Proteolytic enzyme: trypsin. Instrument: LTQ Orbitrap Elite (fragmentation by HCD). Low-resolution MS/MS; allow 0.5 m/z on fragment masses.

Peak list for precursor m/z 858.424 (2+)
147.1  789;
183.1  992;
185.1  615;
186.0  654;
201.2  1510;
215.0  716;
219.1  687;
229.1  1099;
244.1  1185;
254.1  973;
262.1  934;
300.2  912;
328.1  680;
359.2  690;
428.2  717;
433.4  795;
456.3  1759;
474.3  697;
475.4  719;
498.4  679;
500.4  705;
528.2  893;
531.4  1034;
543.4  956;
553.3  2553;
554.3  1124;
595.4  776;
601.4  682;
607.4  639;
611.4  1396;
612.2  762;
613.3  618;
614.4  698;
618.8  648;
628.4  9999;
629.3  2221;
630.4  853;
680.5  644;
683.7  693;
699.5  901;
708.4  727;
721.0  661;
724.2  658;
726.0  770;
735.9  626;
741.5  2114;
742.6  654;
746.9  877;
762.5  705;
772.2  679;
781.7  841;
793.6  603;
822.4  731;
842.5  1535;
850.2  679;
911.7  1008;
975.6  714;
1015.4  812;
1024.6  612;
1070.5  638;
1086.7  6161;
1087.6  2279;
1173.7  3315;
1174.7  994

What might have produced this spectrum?
LDANESPFTLPPQMR
How sure: near certain

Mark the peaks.
201.2 → a2+
229.1 → b2+
300.2 → b3+
531.4 → y4+
543.4 → b5+
611.4 → y5-NH3+
628.4 → y5+
629.3 → y5+ 13C
630.4 → b6+
741.5 → y6+
742.6 → y6+ 13C
842.5 → y7+
975.6 → b9+
1070.5 → b10-H2O+
1086.7 → y9+
1087.6 → y9+ 13C
1173.7 → y10+
1174.7 → y10+ 13C

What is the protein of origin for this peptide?
Histidinol-phosphate aminotransferase (hisC, B8I5V1, Ruminiclostridium cellulolyticum), residues 27 to 41.

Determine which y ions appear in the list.
y4, y5, y6, y7, y9 and y10.